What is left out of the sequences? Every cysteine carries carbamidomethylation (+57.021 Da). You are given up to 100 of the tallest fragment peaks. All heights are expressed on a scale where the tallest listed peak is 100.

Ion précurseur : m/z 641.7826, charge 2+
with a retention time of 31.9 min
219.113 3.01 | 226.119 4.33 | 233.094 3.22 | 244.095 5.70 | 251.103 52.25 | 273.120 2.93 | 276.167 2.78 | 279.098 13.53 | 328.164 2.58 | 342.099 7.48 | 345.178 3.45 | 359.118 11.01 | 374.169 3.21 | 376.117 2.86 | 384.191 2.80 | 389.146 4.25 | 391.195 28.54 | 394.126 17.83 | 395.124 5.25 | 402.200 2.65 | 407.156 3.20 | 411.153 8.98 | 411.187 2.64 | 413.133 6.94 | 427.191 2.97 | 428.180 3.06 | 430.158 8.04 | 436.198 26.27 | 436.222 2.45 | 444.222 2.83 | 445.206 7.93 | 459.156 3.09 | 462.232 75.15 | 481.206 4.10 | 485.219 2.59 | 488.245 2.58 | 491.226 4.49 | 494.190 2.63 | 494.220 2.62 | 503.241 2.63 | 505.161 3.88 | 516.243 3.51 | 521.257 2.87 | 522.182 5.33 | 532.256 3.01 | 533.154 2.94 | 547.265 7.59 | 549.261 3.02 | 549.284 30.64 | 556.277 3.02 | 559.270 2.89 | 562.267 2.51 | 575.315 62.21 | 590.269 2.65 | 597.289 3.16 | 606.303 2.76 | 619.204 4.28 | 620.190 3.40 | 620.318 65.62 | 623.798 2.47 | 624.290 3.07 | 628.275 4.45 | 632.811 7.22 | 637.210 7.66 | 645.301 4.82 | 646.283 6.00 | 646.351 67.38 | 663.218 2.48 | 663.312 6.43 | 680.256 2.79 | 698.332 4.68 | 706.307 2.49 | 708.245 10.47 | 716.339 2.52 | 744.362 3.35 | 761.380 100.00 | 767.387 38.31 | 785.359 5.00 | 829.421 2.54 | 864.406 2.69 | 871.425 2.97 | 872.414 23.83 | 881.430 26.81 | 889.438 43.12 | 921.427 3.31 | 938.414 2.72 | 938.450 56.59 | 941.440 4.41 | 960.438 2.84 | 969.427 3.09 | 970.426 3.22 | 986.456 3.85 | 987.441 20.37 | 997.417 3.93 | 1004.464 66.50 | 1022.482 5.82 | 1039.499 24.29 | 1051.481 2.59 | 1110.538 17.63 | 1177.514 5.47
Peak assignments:
y3+ 391.20
y4+ 462.23
y5+ 575.32
y6+ 646.35
y7+ 761.38
y8+ 889.44
y9+ 1004.46
b2+ 279.10
b3+ 394.13
b4+ 522.18
b5+ 637.21
b6+ 708.25
y2-NH3+ 273.12
y3-NH3+ 374.17
y4-H2O+ 444.22
y4-NH3+ 445.21
y8-H2O+ 871.43
y8-NH3+ 872.41
y8-H2O++ 436.22
y9-H2O+ 986.46
y9-NH3+ 987.44
y9-NH3++ 494.22
b3-H2O+ 376.12
b4-NH3+ 505.16
b5-H2O+ 619.20
b5-NH3+ 620.19
a2+ 251.10
a4+ 494.19
a6+ 680.26
int. DQ 244.10
int. DQD 359.12
int. YDQ 407.16
int. DQDA 430.16
Proposed sequence: DYDQDALATDR (very high)
Modified residues: none; Elemental formula: C52H79N15O23; Monoisotopic mass: 1281.5473 Da; Precursor mass error: +2.6 ppm; Bond coverage: 7 of 10; Neutral mass: 1281.551 Da; Order taken from the database: D1-Y2, T9-R11

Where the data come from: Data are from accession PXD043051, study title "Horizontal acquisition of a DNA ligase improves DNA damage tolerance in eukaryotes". This sample is of Adineta vaga origin. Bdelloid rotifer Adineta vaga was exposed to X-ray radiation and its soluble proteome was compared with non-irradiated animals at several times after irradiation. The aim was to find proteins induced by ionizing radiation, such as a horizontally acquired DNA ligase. Conditions of this sample: material: whole animal soluble protein extract. Enzyme: trypsin. The experiment used timsTOF Pro as its mass spectrometer.